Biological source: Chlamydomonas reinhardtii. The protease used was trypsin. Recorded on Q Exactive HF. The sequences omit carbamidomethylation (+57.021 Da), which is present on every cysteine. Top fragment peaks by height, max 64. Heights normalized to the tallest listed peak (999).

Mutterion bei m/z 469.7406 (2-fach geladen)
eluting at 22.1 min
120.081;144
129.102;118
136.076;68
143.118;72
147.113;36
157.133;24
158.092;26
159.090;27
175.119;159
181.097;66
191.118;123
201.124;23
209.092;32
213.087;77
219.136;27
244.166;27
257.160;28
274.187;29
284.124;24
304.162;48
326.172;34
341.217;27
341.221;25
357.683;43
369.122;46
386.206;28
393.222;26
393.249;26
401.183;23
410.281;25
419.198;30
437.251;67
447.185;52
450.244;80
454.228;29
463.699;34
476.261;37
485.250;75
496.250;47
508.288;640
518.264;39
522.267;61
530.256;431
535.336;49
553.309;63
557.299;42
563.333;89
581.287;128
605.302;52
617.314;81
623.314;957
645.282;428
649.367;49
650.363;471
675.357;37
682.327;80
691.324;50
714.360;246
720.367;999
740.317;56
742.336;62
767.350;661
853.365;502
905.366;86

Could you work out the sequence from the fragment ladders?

With m/z 469.7406 and charge 2+, the precursor has a neutral mass of 937.467 Da.

Here is the y series, read from the C-terminus and starting from water plus a proton (19.018):
y1 175.119: +156.101 = R
y2 274.187: +99.068 = V
y3 437.251: +163.064 = Y
y4 508.288: +71.037 = A
y5 623.314: +115.026 = D
y6 720.367: +97.053 = P
Last y -> MH+ (whole peptide): 218.11 = a mass that would fit A + F

So far the sequence reads [gap 218.11]PDAYVR, with masses in place of the unread parts.

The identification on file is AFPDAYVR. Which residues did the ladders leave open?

The gap of 218.11 is AF, calculated 218.106.
Calculated mass 937.466 Da; observed 937.467 Da.

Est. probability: 99%
Matched peaks:
720.367 y6
623.314 y5
508.288 y4
175.119 y1
120.081 Imm-F
191.118 a2
136.076 Imm-Y
437.251 y3
605.302 y5-H2O
447.185 int PDAY
274.187 y2
257.160 y2-NH3
158.092 y1-NH3
284.124 int PDA